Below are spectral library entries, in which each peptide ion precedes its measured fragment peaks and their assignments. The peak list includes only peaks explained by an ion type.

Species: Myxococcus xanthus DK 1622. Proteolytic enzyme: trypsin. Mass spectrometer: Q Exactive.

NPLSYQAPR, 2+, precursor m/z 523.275
86.097[8617] immonium L/I
87.056[517] a1
101.071[490] immonium Q
136.076[1747] immonium Y
169.097[518] int(AP)
173.128[528] int(LS-28)
175.119[1409] y1
183.113[376] int(LS-18)
183.149[2485] int(PL-28)
184.108[1556] a2
195.076[1293] b2-17
201.123[576] int(LS)
211.144[1116] int(PL)
212.103[1819] b2
255.145[1244] y2-17
272.172[1826] y2
280.165[391] int(PLS-18)
298.176[388] int(PLS)
307.176[1119] b3-18
308.160[3271] b3-17
325.187[1623] b3
326.183[472] y3-17
343.208[2346] y3
395.194[611] b4-17
454.241[510] y4-17
457.249[534] y8-18(2+)
466.254[1242] y8(2+)
471.269[3069] y4
634.331[3354] y5
721.363[9999] y6
834.447[3056] y7
Estimated confidence: 99%

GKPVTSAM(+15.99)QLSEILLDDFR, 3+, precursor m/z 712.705
158.093[817] y1-17
169.097[732] b2-17
169.133[2300] int(PV-28)
175.119[2519] y1
186.124[4072] b2
197.129[1656] int(PV)
199.180[1147] int(IL-28)
201.123[902] int(VT)
217.082[1391] int(SE)
227.175[940] int(IL)
242.150[947] b5(2+)
276.101[985] int(M(+15.99)Q)
298.177[779] int(PVT)
322.187[9999] y2
330.165[942] int(LSE)
378.128[829] int(DDF)
382.245[705] b4
394.702[684] b8(2+)
437.212[2499] y3
483.291[799] b5
535.216[702] y4-17
552.241[4045] y4
558.790[695] b11(2+)
641.358[661] b7
665.326[8105] y5
778.408[8368] y6
788.393[1199] b8
891.493[3962] y7
916.457[2079] b9
1020.533[2629] y8
1029.534[777] b10
1107.566[5834] y9
1220.653[808] y10
Estimated confidence: 99%

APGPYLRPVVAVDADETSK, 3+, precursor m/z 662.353
141.102[4537] a2
147.113[2868] y1
169.097[5214] b2
226.119[1526] b3
234.145[1991] y2
335.193[1654] y3
464.236[1790] y4
581.313[1939] b6-18
587.317[1436] y16(3+)
638.669[2112] y18(3+)
639.005[2924] y18(3+) M+1
650.299[2281] y6
750.408[1390] y14(2+)
765.326[4131] y7
864.388[1759] y8
871.467[2718] y16-18(2+)
880.474[3641] y16(2+)
900.458[1359] y17-17(2+)
908.977[9999] y17(2+)
Estimated confidence: 99%